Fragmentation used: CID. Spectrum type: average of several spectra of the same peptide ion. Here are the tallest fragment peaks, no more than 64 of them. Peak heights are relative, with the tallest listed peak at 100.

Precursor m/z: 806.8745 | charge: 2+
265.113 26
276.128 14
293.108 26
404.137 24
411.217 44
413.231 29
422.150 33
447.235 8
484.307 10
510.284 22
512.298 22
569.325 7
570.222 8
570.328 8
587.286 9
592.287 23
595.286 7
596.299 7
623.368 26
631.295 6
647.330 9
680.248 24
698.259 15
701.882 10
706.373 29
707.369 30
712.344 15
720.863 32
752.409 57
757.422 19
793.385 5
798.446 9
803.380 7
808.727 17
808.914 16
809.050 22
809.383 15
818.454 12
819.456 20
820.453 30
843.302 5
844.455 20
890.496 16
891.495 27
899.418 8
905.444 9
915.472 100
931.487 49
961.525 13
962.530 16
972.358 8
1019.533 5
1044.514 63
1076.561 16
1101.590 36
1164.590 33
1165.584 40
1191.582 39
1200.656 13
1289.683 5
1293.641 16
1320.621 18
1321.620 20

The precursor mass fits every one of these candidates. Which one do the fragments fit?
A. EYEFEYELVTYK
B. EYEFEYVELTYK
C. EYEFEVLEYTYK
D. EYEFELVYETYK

EYEFEYELVTYK, labeled A. Compare the matched b and y ions: 12 for A, 10 for B, 9 for C and 9 for D.

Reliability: confident
Peak identities: a2 at 265.113 | b2 at 293.108 | b3-H2O at 404.137 | y3 at 411.217 | b3 at 422.150 | y4 at 510.284 | y9-H2O²⁺ at 587.286 | y9²⁺ at 596.299 | y5 at 623.368 | b5-H2O at 680.248 | b5 at 698.259 | y6 at 752.409 | b6-H2O at 843.302 | y7 at 915.472 | b7-H2O at 972.358 | y8 at 1044.514 | y9 at 1191.582 | y10 at 1320.621 | y10 M+1 at 1321.620